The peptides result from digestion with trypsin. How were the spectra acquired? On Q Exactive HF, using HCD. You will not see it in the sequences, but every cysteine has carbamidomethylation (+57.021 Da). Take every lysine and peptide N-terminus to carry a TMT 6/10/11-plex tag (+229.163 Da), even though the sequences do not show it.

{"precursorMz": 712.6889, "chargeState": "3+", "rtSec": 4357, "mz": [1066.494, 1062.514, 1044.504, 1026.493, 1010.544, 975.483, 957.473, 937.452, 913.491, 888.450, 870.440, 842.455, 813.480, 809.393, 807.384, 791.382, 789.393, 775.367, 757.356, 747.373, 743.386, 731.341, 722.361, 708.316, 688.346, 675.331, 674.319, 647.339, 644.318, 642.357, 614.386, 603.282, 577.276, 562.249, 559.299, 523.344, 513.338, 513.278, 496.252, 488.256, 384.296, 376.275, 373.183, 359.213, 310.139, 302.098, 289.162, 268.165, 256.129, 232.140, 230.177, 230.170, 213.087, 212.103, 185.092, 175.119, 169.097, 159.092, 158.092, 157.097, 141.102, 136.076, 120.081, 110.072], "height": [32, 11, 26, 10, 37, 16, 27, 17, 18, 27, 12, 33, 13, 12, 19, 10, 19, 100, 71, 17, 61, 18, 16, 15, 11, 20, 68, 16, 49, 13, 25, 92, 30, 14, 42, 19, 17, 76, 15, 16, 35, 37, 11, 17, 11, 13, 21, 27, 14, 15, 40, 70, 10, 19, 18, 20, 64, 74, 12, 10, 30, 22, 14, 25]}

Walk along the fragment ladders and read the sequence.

The precursor ion at m/z 712.6889 carries charge 3+, so its neutral mass is 2135.045 Da.

y series, read from the C-terminus, starting from water plus a proton (19.018):
y1 175.119: +156.101 = R
y2 232.140: +57.021 = G
y 577.276: +345.136 = a stretch of undetermined residues
y 708.316: +131.040 = M
y 807.384: +99.068 = V
From the last y ion up to MH+: 1328.67 = a stretch of undetermined residues

Starting from a proton (1.007), the b series reads from the N-terminus:
b1 359.213: +358.206 = E with the terminal +229.16
b2 488.256: +129.043 = E
b3 603.282: +115.026 = D
b4 674.319: +71.037 = A
b5 775.367: +101.048 = T
b6 888.450: +113.083 = L/I
b7 975.483: +87.033 = S
b8 1062.514: +87.031 = S

Joining the ladders at b 1062.514 and y 807.384: 267.16 = a stretch of undetermined residues

So far the sequence reads EEDATLSS{267.16}VM{345.136}GR, with masses in place of the unread parts. L = Leu or Ile.

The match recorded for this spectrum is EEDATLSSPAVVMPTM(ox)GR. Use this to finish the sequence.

The gap of 267.16 is PAV, calculated 267.158.
The gap of 345.136 is PTM(ox), calculated 345.136.
The whole peptide comes to 2135.044 Da, against 2135.045 measured.

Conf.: 95%
Next best: EEDATLSSPAVVM(ox)PTMGR - 5%
Peak assignments (first sequence): y1-NH3 at 158.092, y1 at 175.119, cleaved tag at 230.170, y2 at 232.140, internal SPA at 256.129, internal PAV at 268.165, b1 at 359.213, b2 at 488.256, y5-CH4SO at 513.278, y5 at 577.276, b3 at 603.282, y6-CH4SO at 644.318, b4 at 674.319, y6 at 708.316, y7-CH4SO at 743.386, a5 at 747.373, b5-H2O at 757.356, b5 at 775.367, y7 at 807.384, y8-CH4SO at 842.455, b6-H2O at 870.440, b6 at 888.450, y9-CH4SO at 913.491, b7-H2O at 957.473, b7 at 975.483, y10-CH4SO at 1010.544, b8-H2O at 1044.504, b8 at 1062.514